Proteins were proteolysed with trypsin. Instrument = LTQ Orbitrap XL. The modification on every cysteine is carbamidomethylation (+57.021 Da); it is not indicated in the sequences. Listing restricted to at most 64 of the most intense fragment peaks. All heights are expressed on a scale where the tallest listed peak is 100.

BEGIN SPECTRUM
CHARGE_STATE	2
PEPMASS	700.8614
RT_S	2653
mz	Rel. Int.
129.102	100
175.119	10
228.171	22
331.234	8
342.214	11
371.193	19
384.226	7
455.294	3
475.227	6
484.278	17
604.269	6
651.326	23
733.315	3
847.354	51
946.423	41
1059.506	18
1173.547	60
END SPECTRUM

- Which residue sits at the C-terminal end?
  Arginine, symbol R.

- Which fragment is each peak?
  175.119	y1 +R
475.227	y4 +GNE
604.269	y5 +E
733.315	y6 +E
847.354	y7 +N
946.423	y8 +V
1059.506	y9 +L
1173.547	y10 +N
651.326	y11²⁺ +K
228.171	b2 +VK
342.214	b3 +N
455.294	b4 +L

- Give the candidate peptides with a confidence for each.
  {"VKNLVNEEGNER": "firm, 99%"}

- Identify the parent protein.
  Iron-sulfur cluster insertion protein ErpA (erpA, Q88QQ5), residues 21 to 32.